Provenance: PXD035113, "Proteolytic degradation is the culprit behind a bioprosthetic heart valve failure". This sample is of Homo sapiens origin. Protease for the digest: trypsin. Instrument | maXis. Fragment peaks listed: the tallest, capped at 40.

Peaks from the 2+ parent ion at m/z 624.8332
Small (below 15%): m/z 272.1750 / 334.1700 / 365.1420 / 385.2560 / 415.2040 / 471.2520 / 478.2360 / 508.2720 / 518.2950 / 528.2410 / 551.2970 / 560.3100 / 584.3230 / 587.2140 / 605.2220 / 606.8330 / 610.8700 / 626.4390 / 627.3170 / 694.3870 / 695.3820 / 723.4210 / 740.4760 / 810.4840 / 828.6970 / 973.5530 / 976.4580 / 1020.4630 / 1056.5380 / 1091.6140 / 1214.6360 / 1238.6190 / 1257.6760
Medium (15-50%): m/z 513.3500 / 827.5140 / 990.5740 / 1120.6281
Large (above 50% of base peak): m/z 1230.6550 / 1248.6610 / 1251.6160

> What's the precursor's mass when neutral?
Multiplying (m/z − 1.00728) by 2 gives a neutral mass of 1247.652 Da.

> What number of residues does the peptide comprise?
10 residues in total.

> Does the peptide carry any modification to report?
No, nothing to report.

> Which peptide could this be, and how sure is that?
EEYSNLKLPR
Probability correct: 99%

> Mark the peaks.
272.18,y2
385.26,y3
513.35,y4
626.44,y5
740.48,y6
827.51,y7
990.57,y8
560.31,y9^2
810.48,y7-NH3
973.55,y8-NH3
551.30,y9-H2O^2
605.22,b5-H2O
1056.54,b9-H2O
1248.66,p

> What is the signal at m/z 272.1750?
The ion at m/z 272.1750 is y2, corresponding to the last 2 residues (PR), charge 1+.

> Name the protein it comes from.
Attractin (ATRN, O75882), residues 332 to 341.